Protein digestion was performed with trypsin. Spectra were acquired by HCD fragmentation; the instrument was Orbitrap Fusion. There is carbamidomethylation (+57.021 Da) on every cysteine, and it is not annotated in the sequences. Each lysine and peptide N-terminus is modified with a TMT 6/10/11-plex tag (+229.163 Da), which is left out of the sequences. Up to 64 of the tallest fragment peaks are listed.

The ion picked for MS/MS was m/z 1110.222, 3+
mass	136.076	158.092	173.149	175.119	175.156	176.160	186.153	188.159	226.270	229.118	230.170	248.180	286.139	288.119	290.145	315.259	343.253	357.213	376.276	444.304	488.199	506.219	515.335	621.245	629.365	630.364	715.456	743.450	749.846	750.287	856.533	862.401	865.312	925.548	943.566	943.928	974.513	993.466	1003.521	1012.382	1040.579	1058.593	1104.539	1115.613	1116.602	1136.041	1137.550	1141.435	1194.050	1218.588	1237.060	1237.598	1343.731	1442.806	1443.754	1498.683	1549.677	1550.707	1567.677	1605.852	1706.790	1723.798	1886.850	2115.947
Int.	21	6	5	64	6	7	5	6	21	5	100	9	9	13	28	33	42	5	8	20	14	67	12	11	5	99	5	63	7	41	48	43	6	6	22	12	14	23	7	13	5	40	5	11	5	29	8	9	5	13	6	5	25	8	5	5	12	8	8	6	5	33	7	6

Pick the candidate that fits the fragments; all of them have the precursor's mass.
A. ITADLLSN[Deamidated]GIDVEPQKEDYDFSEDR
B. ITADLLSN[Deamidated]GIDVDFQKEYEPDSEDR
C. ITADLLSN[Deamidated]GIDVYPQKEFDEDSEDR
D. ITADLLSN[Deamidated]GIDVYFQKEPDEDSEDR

ITADLLSN[Deamidated]GIDVYPQKEFDEDSEDR, choice C. Matched ions (b and y): 19 for A, 20 for B, 29 for C and 25 for D.

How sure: 0.99
Peaks accounted for: y1 at 175.12, y2 at 290.15, y4 at 506.22, y5 at 621.25, y6 at 750.29, y7 at 865.31, y8 at 1012.38, y9 at 1141.44, y10 at 1498.68, y10²⁺ at 749.85, y12 at 1723.80, y12²⁺ at 862.40, y13 at 1886.85, y13²⁺ at 943.93, y14²⁺ at 993.47, y17²⁺ at 1136.04, y19²⁺ at 1237.06, b1 at 343.25, b2 at 444.30, b3 at 515.34, b4 at 630.36, b5 at 743.45, b6 at 856.53, b7 at 943.57, b8 at 1058.59, b9 at 1115.61, b11 at 1343.73, b12 at 1442.81, b13 at 1605.85, y1-NH3 at 158.09, b7-H2O at 925.55, b8-H2O at 1040.58, a1 at 315.26, a5 at 715.46, precursor-NH3³⁺ at 1104.54, int DL at 229.12, int N[Deamidated]GI at 286.14, int TAD at 288.12, int PQKEFD at 974.51, Imm-Y at 136.08, tag ion at 230.17